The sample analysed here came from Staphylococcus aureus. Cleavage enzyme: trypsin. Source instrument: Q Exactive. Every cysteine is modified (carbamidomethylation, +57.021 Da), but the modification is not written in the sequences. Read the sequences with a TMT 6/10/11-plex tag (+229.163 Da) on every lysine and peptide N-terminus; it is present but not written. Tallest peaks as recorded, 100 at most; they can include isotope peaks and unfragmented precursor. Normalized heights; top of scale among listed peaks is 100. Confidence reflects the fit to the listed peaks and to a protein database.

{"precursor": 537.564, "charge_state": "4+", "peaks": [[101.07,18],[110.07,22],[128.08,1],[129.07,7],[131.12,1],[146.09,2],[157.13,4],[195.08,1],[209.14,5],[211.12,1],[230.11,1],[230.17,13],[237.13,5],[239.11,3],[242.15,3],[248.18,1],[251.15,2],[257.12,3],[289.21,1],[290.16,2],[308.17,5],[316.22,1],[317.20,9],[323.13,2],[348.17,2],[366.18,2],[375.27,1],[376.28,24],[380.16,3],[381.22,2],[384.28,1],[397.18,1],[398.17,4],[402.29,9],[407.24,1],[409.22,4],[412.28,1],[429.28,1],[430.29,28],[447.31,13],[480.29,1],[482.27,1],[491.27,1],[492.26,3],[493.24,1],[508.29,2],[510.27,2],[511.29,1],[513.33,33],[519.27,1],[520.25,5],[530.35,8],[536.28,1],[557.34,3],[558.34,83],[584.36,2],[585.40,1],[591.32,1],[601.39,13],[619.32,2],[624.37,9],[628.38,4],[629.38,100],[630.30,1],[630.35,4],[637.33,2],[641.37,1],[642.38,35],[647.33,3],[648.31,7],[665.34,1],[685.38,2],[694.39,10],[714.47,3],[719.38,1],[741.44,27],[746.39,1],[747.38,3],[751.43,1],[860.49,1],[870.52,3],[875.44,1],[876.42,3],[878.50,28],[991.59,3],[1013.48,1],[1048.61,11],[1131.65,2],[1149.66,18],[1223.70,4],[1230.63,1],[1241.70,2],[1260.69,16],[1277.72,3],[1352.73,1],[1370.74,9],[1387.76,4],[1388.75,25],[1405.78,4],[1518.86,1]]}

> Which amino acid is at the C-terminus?
K (lysine).

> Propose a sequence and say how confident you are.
{"SIQAIQQTGLHVEHK": "99%"}

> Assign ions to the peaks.
376.28 [y1], 513.33 [y2], 642.38 [y3], 741.44 [y4], 878.50 [y5], 991.59 [y6], 1048.61 [y7], 1149.66 [y8], 1277.72 [y9], 1405.78 [y10], 1518.86 [y11], 317.20 [b1], 430.29 [b2], 558.34 [b3], 629.38 [b4], 870.52 [b6], 591.32 [b14+++], 624.37 [y3-H2O], 860.49 [y5-H2O], 1131.65 [y8-H2O], 1260.69 [y9-NH3], 1387.76 [y10-H2O], 1388.75 [y10-NH3], 694.39 [y10-H2O++], 412.28 [b2-H2O], 289.21 [a1], 402.29 [a2], 530.35 [a3], 601.39 [a4], 209.14 [int(HV-CO)], 230.11 [int(QT)], 237.13 [int(HV)], 242.15 [int(IQ)], 251.15 [int(LH)], 257.12 [int(QQ)], 308.17 [int(GLH)], 348.17 [int(HVE-H2O)], 366.18 [int(HVE)], 407.24 [int(GLHV)], 409.22 [int(TGLH)], 101.07 [imm Q], 110.07 [imm H], 230.17 [cleaved tag]

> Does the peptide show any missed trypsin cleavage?
Zero missed sites.

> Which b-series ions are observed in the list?
b1, b2, b3, b4, b6 and b14.

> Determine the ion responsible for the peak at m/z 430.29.
m/z 430.29 represents b2, namely the first 2 residues (SI), charge 1+.

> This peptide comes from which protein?
Chromosome (Plasmid) partitioning protein ParB (noc, A0A0D1FYD1), residues 248 to 262 (other genes whose proteins hold it: 3).